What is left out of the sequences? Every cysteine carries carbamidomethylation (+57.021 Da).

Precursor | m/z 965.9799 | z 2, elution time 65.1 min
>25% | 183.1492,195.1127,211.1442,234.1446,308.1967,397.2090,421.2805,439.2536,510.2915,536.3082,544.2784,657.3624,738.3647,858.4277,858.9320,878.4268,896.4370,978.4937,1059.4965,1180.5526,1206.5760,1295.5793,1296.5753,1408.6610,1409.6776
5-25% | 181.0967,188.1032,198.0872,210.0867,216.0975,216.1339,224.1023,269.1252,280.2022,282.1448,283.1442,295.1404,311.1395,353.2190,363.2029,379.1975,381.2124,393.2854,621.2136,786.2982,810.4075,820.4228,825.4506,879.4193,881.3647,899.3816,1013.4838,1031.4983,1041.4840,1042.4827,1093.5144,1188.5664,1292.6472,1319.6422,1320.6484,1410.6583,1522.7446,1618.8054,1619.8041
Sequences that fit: {"NTPPILDSDGTYFLYSK": 0.99}
PTMs: none
Theoretical neutral mass: 1929.9360 Da
Precursor error: +4.8 ppm
Explained intensity: 51%
Bonds covered: 12 of 16
Precursor neutral mass: 1929.945 Da
Explained peaks: y2 at 234.1446, y3 at 397.2090, y4 at 510.2915, y5 at 657.3624, y6 at 820.4228, y8 at 978.4937, y9 at 1093.5144, y10 at 1180.5526, y11 at 1295.5793, y12 at 1408.6610, y14 at 1618.8054, y15^2+ at 858.4277, b2 at 216.0975, y2-18 at 216.1339, y3-18 at 379.1975, b2-18 at 198.0872, b3-18 at 295.1404, a2 at 188.1032, PPI internal at 308.1967, PPIL internal at 421.2805, PILD internal at 439.2536, PPILD internal at 536.3082, y15^2+ iso1 at 858.9320, y11 iso1 at 1296.5753, y14 iso1 at 1619.8041

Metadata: The peptides result from digestion with trypsin. Which instrument and fragmentation? Q Exactive and HCD.